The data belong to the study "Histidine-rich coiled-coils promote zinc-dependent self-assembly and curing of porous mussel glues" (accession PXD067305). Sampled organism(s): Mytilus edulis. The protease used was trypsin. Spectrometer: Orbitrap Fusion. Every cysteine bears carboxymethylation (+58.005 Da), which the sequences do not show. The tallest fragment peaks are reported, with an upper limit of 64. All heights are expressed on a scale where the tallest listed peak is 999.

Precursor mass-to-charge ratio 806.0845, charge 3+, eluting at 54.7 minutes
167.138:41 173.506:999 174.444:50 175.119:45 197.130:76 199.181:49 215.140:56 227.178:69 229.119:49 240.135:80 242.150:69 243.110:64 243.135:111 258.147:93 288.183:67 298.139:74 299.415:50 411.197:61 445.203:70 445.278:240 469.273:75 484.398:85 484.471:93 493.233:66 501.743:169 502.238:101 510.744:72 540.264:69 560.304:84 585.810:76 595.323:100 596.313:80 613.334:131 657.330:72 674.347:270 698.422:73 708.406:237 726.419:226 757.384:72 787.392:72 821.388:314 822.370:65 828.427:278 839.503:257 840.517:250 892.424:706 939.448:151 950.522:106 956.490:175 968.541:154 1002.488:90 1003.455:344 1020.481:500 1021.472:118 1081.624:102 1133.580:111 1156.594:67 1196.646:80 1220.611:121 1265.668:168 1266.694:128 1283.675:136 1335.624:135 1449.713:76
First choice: EKNQLIIEIDSLQAM[Oxidation]NDGLQK (0.99)
Modified residues: oxidation on M15
Elemental formula: C102H174N28O37S
Calculated monoisotopic mass: 2415.2315 Da
Precursor mass error: +0.1 ppm
Matched intensity: 67%
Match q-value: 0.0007
Protein: Paramyosin (MEDL_24660, A0A8S3RM96)
Location: 146-166
Marked peaks:
int. LI-CO	199.181
int. IE-CO	215.140
int. LI	227.178
int. ID	229.119
b(2)-H2O	240.135
int. QL	242.150
int. NQ	243.110
int. IE	243.135
b(2)	258.147
y(7)++	411.197
y(4)	445.278
y(9)-H2O++	501.743
y(9)-NH3++	502.238
y(9)++	510.744
y(5)	560.304
b(5)-H2O	595.323
b(5)-NH3	596.313
b(5)	613.334
y(6)-NH3	657.330
y(6)	674.347
a(6)	698.422
b(6)-H2O	708.406
b(6)	726.419
y(7)-CH4SO	757.384
y(7)	821.388
y(8)-CH4SO	828.427
b(7)	839.503
y(8)	892.424
b(8)-H2O	950.522
b(8)	968.541
y(9)-NH3	1003.455
y(9)	1020.481
b(9)	1081.624
y(10)	1133.580
y(11)-CH4SO	1156.594
b(10)	1196.646
y(11)	1220.611
b(11)-H2O	1265.668
b(11)	1283.675
y(12)	1335.624